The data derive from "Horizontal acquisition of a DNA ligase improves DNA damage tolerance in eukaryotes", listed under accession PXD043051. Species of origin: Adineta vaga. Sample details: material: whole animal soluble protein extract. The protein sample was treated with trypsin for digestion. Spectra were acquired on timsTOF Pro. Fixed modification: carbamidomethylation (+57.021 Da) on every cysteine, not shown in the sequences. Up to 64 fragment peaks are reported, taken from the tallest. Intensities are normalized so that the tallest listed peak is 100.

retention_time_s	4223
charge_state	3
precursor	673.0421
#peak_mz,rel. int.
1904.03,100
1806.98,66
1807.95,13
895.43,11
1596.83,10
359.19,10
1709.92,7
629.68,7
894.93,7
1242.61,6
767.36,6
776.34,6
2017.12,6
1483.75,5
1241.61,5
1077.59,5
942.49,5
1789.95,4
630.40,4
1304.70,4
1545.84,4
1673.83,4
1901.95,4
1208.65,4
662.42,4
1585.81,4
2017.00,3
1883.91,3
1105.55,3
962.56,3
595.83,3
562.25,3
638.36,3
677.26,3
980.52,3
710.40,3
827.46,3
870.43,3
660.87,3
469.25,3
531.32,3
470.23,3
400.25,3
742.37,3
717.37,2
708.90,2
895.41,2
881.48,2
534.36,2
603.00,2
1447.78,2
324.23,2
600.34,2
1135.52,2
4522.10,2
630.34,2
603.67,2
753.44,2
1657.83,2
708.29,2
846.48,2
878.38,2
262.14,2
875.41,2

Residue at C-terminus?
Lysine (K)

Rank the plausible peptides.
IPPILIQHYDLNIQPDK 99%

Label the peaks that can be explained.
262.14 y(2); 359.19 y(3); 600.34 y(5); 827.46 y(7); 942.49 y(8); 1105.55 y(9); 1242.61 y(10); 1483.75 y(12); 742.37 y(12)++; 1596.83 y(13); 1709.92 y(14); 1806.98 y(15); 1904.03 y(16); 534.36 b(5); 595.83 b(10)++; 469.25 y(4)-H2O; 470.23 y(4)-NH3; 1789.95 y(15)-NH3; 2017.12 precursor; 662.42 int. PPILIQ

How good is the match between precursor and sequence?
The error is 0.0 ppm, given a calculated m/z of 673.0421.